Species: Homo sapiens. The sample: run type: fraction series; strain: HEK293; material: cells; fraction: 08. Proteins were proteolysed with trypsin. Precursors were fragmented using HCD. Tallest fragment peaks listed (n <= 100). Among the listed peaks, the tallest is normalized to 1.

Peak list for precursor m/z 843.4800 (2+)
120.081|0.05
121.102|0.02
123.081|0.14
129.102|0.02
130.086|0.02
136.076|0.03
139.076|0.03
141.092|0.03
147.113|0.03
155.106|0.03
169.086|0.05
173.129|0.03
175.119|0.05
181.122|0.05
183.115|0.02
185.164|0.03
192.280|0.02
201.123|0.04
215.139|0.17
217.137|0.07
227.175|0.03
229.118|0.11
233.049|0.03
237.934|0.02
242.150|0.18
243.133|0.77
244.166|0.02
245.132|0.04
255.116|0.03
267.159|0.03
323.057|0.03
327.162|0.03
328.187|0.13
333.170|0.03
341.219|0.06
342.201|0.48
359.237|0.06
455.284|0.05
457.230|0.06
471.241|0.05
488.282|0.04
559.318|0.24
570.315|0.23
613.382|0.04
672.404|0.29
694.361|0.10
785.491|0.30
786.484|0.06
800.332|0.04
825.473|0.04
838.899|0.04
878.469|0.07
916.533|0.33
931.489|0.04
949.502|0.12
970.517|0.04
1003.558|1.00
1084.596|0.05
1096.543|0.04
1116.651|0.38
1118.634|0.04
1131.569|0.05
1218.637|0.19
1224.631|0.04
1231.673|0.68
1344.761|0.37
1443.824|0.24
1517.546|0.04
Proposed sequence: IQ(+0.98)VIDISMILAEAIR
Match confidence: 99%
PTMs: deamidation on Q2 | Molecular formula: C75H132N18O23S | Calculated mass: 1684.9433 Da | Error: +1.2 ppm | Intensity explained: 75% | Cleavages seen: 12 of 14 | Neutral mass: 1684.945 Da
Fragment ions: IS-28 internal = 173.129 | y1 = 175.119 | IS-18 internal = 183.115 | IS internal = 201.123 | a2 = 215.139 | MI-28 internal = 217.137 | IL internal = 227.175 | Q(+0.98)V internal = 229.118 | b2 = 243.133 | MI internal = 245.132 | VID internal = 328.187 | b3 = 342.201 | y3 = 359.237 | b4 = 455.284 | Q(+0.98)VID internal = 457.230 | y4 = 488.282 | y5 = 559.318 | b5 = 570.315 | y6 = 672.404 | y7 = 785.491 | y8 = 916.533 | y9 = 1003.558 | y10 = 1116.651 | y11 = 1231.673 | y12 = 1344.761 | y13 = 1443.824